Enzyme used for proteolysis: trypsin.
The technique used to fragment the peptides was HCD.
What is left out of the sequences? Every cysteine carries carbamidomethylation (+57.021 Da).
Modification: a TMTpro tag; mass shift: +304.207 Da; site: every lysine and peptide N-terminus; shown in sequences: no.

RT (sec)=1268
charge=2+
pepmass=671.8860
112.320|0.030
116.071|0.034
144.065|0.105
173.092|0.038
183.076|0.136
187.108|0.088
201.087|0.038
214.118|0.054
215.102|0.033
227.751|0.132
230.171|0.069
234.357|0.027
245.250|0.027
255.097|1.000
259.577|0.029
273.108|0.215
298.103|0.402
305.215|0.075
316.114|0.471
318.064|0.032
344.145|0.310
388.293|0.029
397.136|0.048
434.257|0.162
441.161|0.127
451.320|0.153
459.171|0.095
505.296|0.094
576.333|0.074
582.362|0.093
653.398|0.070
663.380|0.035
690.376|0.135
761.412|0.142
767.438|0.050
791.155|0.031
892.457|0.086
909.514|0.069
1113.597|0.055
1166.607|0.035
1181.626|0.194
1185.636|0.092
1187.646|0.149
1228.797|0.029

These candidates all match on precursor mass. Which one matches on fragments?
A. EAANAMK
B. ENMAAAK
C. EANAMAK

Result: A, EAANAMK.

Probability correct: 99%
What each peak is:
305.22 → intact tag
434.26 → b1
451.32 → y1
505.30 → b2
576.33 → b3
582.36 → y2
653.40 → y3
663.38 → precursor-NH3 2+
690.38 → b4
761.41 → b5
767.44 → y4
892.46 → b6
909.51 → y6